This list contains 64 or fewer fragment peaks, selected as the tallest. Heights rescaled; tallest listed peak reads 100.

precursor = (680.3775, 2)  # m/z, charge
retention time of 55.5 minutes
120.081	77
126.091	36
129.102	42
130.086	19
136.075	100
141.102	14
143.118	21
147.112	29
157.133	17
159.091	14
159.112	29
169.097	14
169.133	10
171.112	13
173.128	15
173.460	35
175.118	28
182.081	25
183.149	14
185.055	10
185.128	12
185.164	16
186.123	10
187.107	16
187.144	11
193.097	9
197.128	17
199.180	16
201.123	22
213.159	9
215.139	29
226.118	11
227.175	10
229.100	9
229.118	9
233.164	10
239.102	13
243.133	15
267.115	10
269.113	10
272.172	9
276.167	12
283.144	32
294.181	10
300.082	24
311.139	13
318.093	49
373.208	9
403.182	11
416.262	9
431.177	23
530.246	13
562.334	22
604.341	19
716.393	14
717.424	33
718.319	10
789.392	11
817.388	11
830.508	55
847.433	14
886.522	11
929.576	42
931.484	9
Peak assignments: y1 175.12; y4 416.26; y6 604.34; y7 717.42; y8 830.51; y9 929.58; b3 318.09; b4 431.18; b5 530.25; b2-18 185.06; b3-18 300.08; a4 403.18
Best match: DSN[+0.9840]IVIITSGIAR - 0.99
Modified residues: deamidation on N3
Elemental formula: C58H102N16O21
Precursor mass error: -0.1 ppm
Explained intensity: 25%
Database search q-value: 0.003
Residues the ladder does not order: D1-N3, T8-S9, G10-A12

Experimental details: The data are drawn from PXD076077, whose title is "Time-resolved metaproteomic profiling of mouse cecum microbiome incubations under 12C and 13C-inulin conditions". The protease used was trypsin. Instrument: Orbitrap Fusion (fragmentation by HCD).